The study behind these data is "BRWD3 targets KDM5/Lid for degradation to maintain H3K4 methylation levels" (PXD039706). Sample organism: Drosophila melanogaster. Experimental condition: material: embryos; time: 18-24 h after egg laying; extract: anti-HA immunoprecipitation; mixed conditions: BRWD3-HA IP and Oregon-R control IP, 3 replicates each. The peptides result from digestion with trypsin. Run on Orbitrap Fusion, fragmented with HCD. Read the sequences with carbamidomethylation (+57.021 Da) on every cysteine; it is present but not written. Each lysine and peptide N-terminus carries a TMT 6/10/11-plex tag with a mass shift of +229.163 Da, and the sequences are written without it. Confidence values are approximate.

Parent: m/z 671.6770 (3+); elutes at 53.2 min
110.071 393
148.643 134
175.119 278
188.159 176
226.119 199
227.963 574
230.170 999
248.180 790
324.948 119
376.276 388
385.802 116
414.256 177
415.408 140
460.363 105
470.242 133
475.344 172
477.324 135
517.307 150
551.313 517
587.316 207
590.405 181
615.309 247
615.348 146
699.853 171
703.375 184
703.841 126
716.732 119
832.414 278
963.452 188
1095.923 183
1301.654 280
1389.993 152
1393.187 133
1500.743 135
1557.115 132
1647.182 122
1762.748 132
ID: TM[+15.9949]HPPQLMEGEALASR
Probability: 0.90
Other contenders: n/a
Modifications: oxidation on M2
Precursor error: +3.4 ppm
Cleavages seen: 7 of 15
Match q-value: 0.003
Taxon: Drosophila melanogaster
Neutral mass: 2012.009 Da
Order not fixed by the main ion series: T1-H3, P5-L7, G10-E11, A12-S15
Fragment ions: {"175.119": "y1+", "517.307": "y5+", "703.375": "y7+", "832.414": "y8+", "963.452": "y9+", "1301.654": "y12+", "699.853": "y13++", "615.309": "b3+", "414.256": "b2-CH4SO+", "551.313": "b3-CH4SO+", "587.316": "a3+", "470.242": "internal PQLM", "110.071": "imm H", "230.170": "tag ion"}